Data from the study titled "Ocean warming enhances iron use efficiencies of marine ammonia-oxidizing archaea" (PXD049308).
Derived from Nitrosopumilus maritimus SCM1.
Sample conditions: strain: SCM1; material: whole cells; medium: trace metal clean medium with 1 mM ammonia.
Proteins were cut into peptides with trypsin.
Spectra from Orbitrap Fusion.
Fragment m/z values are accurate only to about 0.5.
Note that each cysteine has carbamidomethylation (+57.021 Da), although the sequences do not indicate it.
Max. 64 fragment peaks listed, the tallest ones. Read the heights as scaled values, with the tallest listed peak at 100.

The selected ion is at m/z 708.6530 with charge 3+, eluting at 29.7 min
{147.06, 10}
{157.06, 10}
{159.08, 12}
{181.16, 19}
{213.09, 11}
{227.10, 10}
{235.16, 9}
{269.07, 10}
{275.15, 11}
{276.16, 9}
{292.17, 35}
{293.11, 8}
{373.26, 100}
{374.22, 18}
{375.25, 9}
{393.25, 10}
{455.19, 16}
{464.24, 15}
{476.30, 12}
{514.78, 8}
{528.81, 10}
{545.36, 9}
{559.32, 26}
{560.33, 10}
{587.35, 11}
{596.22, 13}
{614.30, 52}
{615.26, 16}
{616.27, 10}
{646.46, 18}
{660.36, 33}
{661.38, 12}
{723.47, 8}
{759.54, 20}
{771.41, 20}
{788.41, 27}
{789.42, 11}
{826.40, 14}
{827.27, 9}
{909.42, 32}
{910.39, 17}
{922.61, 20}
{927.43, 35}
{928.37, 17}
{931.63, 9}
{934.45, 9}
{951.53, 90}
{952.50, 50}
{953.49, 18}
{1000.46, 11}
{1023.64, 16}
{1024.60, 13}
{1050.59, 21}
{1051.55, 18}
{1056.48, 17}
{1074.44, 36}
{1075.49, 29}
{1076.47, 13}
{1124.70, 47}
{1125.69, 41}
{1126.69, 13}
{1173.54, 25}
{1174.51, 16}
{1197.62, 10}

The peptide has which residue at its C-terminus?
Lysine, i.e. K.

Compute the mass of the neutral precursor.
2122.937 Da, i.e. (m/z − 1.00728) × 3.

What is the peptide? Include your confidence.
* MHDTEPDTFVYQTWPEK, probability 99%

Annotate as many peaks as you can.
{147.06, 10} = y1
{157.06, 10} = n/a
{159.08, 12} = W immonium
{181.16, 19} = n/a
{213.09, 11} = n/a
{227.10, 10} = n/a
{235.16, 9} = n/a
{269.07, 10} = b2
{275.15, 11} = n/a
{276.16, 9} = y2
{292.17, 35} = n/a
{293.11, 8} = n/a
{373.26, 100} = y3
{374.22, 18} = y3 isotope
{375.25, 9} = n/a
{393.25, 10} = n/a
{455.19, 16} = b8-H2O^2+
{464.24, 15} = b8^2+
{476.30, 12} = y7^2+
{514.78, 8} = n/a
{528.81, 10} = b9-H2O^2+
{545.36, 9} = n/a
{559.32, 26} = y4
{560.33, 10} = y4 isotope
{587.35, 11} = b10^2+
{596.22, 13} = b5-H2O
{614.30, 52} = b5
{615.26, 16} = b5 isotope
{616.27, 10} = n/a
{646.46, 18} = n/a
{660.36, 33} = y5
{661.38, 12} = y5 isotope
{723.47, 8} = n/a
{759.54, 20} = n/a
{771.41, 20} = y6-NH3
{788.41, 27} = y6
{789.42, 11} = y6 isotope
{826.40, 14} = b7
{827.27, 9} = b7 isotope
{909.42, 32} = b8-H2O
{910.39, 17} = b8-H2O isotope
{922.61, 20} = n/a
{927.43, 35} = b8
{928.37, 17} = n/a
{931.63, 9} = n/a
{934.45, 9} = y7-NH3
{951.53, 90} = y7
{952.50, 50} = y7 isotope
{953.49, 18} = n/a
{1000.46, 11} = n/a
{1023.64, 16} = n/a
{1024.60, 13} = n/a
{1050.59, 21} = y8
{1051.55, 18} = n/a
{1056.48, 17} = b9-H2O
{1074.44, 36} = b9
{1075.49, 29} = b9 isotope
{1076.47, 13} = n/a
{1124.70, 47} = n/a
{1125.69, 41} = n/a
{1126.69, 13} = n/a
{1173.54, 25} = b10
{1174.51, 16} = b10 isotope
{1197.62, 10} = y9